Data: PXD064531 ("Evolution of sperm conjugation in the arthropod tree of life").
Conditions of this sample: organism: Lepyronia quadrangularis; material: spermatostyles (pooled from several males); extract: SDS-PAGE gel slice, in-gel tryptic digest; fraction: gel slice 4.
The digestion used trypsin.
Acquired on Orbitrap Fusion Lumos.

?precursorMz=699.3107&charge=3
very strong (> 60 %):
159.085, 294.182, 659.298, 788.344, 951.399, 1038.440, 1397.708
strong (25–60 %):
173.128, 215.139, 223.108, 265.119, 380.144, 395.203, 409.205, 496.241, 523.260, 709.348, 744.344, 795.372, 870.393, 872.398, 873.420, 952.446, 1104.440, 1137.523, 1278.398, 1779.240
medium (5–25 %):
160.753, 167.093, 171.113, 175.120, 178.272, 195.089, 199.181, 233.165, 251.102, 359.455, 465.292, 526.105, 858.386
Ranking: {"SIGHQWYWSYEYSDFK": "almost certain, 99%"}
Calculated monoisotopic mass: 2094.9112 Da; Mass error: -0.4 ppm; Matched intensity: 54%; Backbone bonds with an ion: 11 of 15; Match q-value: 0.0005; Precursor neutral mass: 2094.910 Da; Order not fixed by the main ion series: S1-H4, F15-K16
Labelled peaks:
mz,ion
167.093,internal-GH-CO
171.113,internal-IG
173.128,a2
195.089,internal-GH
223.108,internal-SY-CO
251.102,internal-SY
294.182,y2
380.144,internal-SYE
395.203,b4
409.205,y3
496.241,y4
523.260,b5
659.298,y5
709.348,b6
788.344,y6
872.398,b7
951.399,y7
1038.440,y8